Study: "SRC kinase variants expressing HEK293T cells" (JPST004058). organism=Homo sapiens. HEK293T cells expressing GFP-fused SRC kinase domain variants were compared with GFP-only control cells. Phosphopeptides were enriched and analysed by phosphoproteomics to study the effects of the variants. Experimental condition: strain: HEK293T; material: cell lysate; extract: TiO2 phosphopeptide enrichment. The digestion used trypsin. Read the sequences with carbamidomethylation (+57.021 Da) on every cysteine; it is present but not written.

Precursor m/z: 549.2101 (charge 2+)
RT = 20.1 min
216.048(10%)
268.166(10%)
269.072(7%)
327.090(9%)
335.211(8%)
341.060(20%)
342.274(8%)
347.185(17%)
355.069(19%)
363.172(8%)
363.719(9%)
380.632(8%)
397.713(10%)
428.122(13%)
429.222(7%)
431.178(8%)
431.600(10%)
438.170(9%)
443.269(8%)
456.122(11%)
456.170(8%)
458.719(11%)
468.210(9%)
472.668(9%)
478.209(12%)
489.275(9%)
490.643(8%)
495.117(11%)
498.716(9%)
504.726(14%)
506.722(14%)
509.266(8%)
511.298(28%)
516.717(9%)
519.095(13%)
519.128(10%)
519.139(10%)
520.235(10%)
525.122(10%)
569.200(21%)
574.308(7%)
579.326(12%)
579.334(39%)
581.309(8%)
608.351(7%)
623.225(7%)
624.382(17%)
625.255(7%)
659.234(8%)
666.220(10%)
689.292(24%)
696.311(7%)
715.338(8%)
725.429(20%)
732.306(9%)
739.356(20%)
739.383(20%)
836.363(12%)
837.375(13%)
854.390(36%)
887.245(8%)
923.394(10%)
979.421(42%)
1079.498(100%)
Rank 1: Y[+79.9663]DCYLQR
Certainty: 90%
Mods: phosphorylation on Y1
Chemical formula: C44H65N12O17PS
Precursor error: +0.7 ppm
Explained intensity: 13%
Protein: F-box only protein 5 (FBXO5, Q9UKT4)
Stretches of unproven order: Y4-R7
Interpreted peaks: 579.326 -> y4 | 739.356 -> y5 | 854.390 -> y6 | 519.095 -> b3 | 836.363 -> y6-H2O | 341.060 -> b2-H2O